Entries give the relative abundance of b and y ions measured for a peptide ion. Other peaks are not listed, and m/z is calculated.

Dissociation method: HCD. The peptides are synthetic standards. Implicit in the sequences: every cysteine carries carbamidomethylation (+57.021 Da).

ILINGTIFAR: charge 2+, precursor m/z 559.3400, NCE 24
175.119 20 y1
227.175 999 b2
246.156 30 y2
340.259 120 b3
389.714 10 y7^2
393.224 90 y3
446.256 250 y8^2
454.302 40 b4
502.798 90 y9^2
506.309 90 y4
607.356 70 y5
612.372 10 b6
664.378 300 y6
778.421 749 y7
891.505 849 y8
1004.589 80 y9

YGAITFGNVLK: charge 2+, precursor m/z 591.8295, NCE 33
147.113 80 y1
221.092 959 b2
260.197 110 y2
292.129 889 b3
359.265 50 y3
405.213 30 b4
473.308 30 y4
506.261 20 b5
530.330 220 y5
677.398 350 y6
778.446 999 y7
891.530 300 y8
923.462 10 b9
962.567 160 y9
1019.588 290 y10

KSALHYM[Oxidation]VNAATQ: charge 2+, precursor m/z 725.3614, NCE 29
147.076 599 y1
216.134 10 b2
248.124 999 y2
287.171 10 b3
319.161 70 y3
390.198 30 y4
400.255 70 b4
424.210 30 b7^2
473.744 20 b8^2
504.241 30 y5
530.766 220 b9^2
537.314 190 b5
566.284 519 b10^2
601.803 390 b11^2
603.310 20 y6
652.327 240 b12^2
700.378 120 b6
750.345 10 y7
847.413 70 b7
913.408 10 y8
946.482 110 b8
1050.467 30 y9
1060.524 90 b9
1131.562 160 b10
1202.599 350 b11
1303.646 100 b12
1321.620 10 y12